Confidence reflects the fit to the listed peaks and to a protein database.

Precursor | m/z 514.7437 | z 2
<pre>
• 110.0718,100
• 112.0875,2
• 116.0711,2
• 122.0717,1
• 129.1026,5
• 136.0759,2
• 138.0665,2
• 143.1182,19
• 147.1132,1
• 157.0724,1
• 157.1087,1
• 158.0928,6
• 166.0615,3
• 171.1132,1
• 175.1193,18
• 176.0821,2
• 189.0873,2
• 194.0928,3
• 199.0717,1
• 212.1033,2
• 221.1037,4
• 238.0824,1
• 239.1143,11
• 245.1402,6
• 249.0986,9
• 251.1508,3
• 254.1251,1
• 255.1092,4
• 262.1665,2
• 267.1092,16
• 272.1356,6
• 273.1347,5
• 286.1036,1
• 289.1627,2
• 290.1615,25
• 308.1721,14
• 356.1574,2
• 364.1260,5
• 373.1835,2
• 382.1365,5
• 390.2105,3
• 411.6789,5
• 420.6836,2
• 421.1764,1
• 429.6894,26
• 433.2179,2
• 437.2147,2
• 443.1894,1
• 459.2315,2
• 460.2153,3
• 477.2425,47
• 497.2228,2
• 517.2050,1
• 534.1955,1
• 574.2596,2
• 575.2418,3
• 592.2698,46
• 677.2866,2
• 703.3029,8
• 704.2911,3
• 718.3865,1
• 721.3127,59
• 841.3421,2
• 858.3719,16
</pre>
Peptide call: GIHEDSTNR [99%]
Modifications: none; Molecular formula: C40H65N15O17; Calculated monoisotopic mass: 1027.4683 Da; Intensity explained: 88%; Cleavages seen: 7 of 8; Protein's organism: Mus musculus; Measured neutral mass: 1027.473 Da
Fragment annotation: Imm-H at 110.0718, Imm-R-NH3 at 112.0875, a2 at 143.1182, y1-H2O at 157.1087, y1-NH3 at 158.0928, b2 at 171.1132, y1 at 175.1193, int. ST at 189.0873, int. HE-CO at 239.1143, int. HE-H2O at 249.0986, int. IH at 251.1508, int. HE at 267.1092, y2-NH3 at 272.1356, y2 at 289.1627, b3-H2O at 290.1615, b3 at 308.1721, int. HED-H2O at 364.1260, y3-NH3 at 373.1835, int. HED at 382.1365, y3 at 390.2105, y7-H2O++ at 420.6836, y7-NH3++ at 421.1764, y7++ at 429.6894, b4 at 437.2147, y4-H2O at 459.2315, y4-NH3 at 460.2153, y4 at 477.2425, y5-H2O at 574.2596, y5-NH3 at 575.2418, y5 at 592.2698, y6-H2O at 703.3029, y6-NH3 at 704.2911, y6 at 721.3127, y7-NH3 at 841.3421, y7 at 858.3719

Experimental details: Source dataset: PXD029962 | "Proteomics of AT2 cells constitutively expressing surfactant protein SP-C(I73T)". Sampled organism(s): Mus musculus. Experimental condition: strain: C57BL/6J; material: isolated lung alveolar type 2 cells; genotype: Sftpc I73T knock-in (I73T/CreERT). Cleaved with trypsin. Note that the data were acquired on Q Exactive HF with HCD fragmentation.